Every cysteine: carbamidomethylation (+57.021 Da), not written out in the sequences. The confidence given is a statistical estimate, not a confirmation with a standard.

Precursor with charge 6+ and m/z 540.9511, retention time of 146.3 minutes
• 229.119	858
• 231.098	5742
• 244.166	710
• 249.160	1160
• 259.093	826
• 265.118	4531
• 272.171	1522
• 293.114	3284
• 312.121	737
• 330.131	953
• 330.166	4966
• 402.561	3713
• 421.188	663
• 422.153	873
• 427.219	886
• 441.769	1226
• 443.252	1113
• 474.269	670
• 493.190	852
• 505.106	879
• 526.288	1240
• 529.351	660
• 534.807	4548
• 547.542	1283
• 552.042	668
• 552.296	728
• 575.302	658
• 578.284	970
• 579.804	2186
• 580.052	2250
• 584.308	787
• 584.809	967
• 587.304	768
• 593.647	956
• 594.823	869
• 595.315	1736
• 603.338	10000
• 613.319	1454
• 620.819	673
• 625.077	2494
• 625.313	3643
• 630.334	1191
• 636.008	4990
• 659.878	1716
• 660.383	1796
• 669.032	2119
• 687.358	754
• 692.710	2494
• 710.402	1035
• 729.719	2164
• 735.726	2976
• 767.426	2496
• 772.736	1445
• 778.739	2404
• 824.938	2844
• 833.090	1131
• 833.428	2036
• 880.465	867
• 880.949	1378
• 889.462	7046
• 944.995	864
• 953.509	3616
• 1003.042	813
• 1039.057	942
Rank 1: TEVLTSLYEEAVKEDNTIHWTRPQKPR (near certain)
Modified residues: none
Elemental formula: C143H226N40O46
Precursor error: +1.7 ppm
Share of listed intensity explained: 72%
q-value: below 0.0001
Neutral mass: 3239.663 Da
Order taken from the database: T1-E2, T5-L7, T21-K25, P26-R27
Annotation: y(9)(2+) at 603.338, y(14)(2+) at 889.462, b(2) at 231.098, y(15)(3+) at 636.008, b(3) at 330.166, y(8)(2+) at 534.807, int. YE-CO at 265.118, y(9)(3+) at 402.561, y(15)(2+) at 953.509, int. YE at 293.114, y(18)(3+) at 735.726, y(13)(2+) at 824.938, y(12)(2+) at 767.426, y(17)(3+) at 692.710, y(19)(3+) at 778.739, y(16)(3+) at 669.032, y(20)(3+) M+1 at 833.428, y(10)(2+) M+1 at 660.383, y(10)(2+) at 659.878, y(2) at 272.171, b(6)-H2O at 613.319, y(14)-NH3(2+) at 880.949, b(5)-H2O at 526.288, y(7)(2+) at 441.769, y(20)(3+) at 833.090, b(4) at 443.252, y(11)(2+) at 710.402, int. EEA at 330.131, y(9)-NH3(2+) at 594.823, y(15)-NH3(2+) at 944.995, int. EV at 229.119, int. EE at 259.093, y(16)(2+) at 1003.042, int. EEA-H2O at 312.121

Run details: Sample source (organism): Homo sapiens. Experimental condition: strain: CMK; health: myeloid leukemia of Down syndrome (cell line); extract: anti-ARID3A pull-down. Protease for the digest: trypsin. For these measurements the instrument was Q Exactive HF and fragmentation was done by HCD.